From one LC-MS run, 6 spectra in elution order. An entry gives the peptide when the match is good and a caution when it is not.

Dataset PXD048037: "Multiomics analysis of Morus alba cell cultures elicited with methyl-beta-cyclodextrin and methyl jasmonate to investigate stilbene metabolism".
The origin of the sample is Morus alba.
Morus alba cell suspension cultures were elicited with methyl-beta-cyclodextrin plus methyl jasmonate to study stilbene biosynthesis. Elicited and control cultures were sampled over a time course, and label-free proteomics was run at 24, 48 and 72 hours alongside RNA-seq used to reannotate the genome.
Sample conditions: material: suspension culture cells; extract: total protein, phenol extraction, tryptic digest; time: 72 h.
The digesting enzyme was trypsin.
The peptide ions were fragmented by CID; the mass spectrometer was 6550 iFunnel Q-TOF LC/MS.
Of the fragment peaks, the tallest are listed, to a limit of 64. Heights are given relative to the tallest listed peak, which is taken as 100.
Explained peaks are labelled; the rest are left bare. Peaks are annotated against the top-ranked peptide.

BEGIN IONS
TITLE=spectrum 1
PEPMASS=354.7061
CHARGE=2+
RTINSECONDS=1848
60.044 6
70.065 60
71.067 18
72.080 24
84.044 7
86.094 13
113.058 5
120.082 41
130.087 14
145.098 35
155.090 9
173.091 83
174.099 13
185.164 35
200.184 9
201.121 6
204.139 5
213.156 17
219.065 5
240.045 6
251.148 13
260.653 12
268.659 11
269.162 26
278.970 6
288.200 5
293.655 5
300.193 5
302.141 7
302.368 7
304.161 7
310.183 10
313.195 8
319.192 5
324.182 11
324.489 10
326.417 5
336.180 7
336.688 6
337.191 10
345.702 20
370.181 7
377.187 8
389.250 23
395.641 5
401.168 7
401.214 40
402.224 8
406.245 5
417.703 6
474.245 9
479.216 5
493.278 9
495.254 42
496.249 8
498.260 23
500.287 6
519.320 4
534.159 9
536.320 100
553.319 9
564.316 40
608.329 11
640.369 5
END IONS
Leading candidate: unknown

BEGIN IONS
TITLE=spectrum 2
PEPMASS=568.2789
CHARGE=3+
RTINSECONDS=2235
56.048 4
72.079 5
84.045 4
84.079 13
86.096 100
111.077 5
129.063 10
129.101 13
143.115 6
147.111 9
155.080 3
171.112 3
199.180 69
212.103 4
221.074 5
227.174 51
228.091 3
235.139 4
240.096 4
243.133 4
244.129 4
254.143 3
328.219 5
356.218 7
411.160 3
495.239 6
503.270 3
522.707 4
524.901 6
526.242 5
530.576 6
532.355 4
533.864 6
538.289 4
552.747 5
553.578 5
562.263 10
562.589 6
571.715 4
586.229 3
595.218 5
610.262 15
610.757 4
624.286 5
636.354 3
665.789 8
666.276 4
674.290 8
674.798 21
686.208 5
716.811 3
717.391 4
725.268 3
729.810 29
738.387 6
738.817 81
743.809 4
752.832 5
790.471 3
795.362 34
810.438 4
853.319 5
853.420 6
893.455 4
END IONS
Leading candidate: unassigned

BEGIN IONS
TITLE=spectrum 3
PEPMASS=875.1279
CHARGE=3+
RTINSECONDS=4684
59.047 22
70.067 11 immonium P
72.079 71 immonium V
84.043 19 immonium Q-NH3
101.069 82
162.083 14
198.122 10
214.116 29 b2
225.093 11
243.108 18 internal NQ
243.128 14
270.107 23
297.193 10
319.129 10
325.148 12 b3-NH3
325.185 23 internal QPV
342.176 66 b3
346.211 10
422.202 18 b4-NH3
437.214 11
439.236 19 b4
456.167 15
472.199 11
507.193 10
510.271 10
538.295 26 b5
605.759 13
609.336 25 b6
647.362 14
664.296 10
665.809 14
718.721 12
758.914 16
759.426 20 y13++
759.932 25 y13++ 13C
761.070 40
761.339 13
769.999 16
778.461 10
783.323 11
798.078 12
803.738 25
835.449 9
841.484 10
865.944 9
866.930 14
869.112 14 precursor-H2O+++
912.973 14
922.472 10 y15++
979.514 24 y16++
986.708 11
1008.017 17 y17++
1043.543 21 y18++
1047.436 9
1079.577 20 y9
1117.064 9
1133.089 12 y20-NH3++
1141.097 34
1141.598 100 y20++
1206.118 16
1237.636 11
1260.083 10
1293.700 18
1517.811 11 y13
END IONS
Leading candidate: VNQPVAGNYYPLN(deam)LGIYIQDDKK
P(correct): 0.70
Could also be: something else 0.30

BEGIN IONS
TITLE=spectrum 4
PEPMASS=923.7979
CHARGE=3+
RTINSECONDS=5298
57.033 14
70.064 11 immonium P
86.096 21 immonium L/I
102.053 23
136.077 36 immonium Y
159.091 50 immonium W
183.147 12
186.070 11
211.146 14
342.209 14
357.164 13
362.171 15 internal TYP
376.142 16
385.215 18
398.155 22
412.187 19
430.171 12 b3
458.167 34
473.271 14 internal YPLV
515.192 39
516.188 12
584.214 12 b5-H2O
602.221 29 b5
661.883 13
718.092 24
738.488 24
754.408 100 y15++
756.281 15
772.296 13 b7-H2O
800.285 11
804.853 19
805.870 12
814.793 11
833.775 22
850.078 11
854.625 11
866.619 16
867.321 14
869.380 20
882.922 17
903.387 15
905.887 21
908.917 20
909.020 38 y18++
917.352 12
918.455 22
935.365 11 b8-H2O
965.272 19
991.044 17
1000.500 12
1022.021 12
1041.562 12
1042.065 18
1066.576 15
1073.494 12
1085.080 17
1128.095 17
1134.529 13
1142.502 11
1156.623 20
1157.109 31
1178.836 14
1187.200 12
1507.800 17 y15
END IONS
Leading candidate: NEWGN(deam)STYPLVPGHEIVGVVTEVGSK
P(correct): 0.30
Could also be: N(deam)EWGNSTYPLVPGHEIVGVVTEVGSK 0.05; something else 0.65

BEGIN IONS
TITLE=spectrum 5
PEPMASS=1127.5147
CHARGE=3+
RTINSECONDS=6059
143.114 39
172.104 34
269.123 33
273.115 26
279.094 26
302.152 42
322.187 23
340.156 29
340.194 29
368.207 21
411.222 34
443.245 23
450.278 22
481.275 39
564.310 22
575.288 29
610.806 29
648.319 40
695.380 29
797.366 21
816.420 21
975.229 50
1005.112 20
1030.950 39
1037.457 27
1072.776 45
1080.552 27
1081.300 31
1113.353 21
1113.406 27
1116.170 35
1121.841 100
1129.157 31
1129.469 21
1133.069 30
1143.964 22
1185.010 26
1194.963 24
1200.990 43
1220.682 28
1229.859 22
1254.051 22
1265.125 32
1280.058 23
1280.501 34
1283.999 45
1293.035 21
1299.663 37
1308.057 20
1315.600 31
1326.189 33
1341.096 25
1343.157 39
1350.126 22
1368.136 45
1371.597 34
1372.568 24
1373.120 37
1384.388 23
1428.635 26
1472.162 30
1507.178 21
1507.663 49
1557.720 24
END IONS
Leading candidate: no peptide assigned

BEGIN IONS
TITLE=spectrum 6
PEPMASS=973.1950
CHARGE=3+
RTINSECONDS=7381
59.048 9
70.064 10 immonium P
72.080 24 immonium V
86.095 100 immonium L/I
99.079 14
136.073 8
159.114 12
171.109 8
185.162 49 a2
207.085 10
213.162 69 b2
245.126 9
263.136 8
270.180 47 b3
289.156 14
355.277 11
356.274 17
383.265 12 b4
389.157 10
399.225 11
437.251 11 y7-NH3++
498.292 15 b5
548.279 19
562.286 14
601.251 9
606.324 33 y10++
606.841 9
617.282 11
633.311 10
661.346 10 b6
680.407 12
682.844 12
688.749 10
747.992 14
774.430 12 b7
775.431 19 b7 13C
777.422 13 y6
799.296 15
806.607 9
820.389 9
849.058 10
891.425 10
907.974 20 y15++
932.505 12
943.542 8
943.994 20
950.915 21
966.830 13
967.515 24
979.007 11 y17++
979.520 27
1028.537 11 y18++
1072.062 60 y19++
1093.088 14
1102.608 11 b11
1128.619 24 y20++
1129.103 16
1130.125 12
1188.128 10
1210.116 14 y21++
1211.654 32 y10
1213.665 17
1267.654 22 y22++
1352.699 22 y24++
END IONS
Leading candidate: LVGIDYLSVAAFN(deam)DLIPSHLVFLENR isolated at M+1
P(correct): 0.90
Explained intensity: 56% | Cleavages seen: 11 of 25